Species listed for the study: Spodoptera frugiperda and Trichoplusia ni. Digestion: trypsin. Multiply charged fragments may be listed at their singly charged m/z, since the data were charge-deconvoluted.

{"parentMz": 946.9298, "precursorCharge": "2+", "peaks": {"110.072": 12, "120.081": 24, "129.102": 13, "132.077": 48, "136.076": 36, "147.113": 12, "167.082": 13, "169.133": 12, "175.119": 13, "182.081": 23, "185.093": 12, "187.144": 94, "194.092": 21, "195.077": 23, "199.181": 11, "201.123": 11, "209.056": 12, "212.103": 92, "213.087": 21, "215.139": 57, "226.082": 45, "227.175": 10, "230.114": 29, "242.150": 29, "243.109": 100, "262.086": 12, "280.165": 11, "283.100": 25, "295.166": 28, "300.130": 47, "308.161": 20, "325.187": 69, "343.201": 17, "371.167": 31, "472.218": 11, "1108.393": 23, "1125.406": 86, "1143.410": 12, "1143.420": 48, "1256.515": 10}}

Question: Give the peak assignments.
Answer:
136.076  imm. Y
182.081  y1
187.144  TL-CO internal
199.181  LL-CO internal
201.123  SL internal
212.103  QT-H2O internal
215.139  TL internal
226.082  b2-NH3
227.175  LL internal
230.114  QT internal
242.150  LQ internal
243.109  b2
262.086  TC[+57.0215] internal
283.100  b3-NH3
295.166  y2
300.130  b3
325.187  LQT-H2O internal
343.201  LQT internal
371.167  b4
472.218  b5
1125.406  b10-H2O
1143.420  b10
1256.515  b11

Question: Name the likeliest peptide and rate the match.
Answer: NQGATC[+57.0215]YM[+15.9949]NSLLQTLY (confidence 0.99)

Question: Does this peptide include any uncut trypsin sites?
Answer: No site was missed.

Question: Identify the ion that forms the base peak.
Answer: mz=243.109; ion=b2; description=the first 2 residues (NQ), charge 1+

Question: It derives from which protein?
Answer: Ubiquitin carboxyl-terminal hydrolase 7 (LOC126912510, A0A9R0F3U9, Spodoptera frugiperda), residues 272 to 287 (other genes whose proteins hold it: 1).

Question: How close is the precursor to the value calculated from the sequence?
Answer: Expected m/z 946.9295; deviation +0.3 ppm.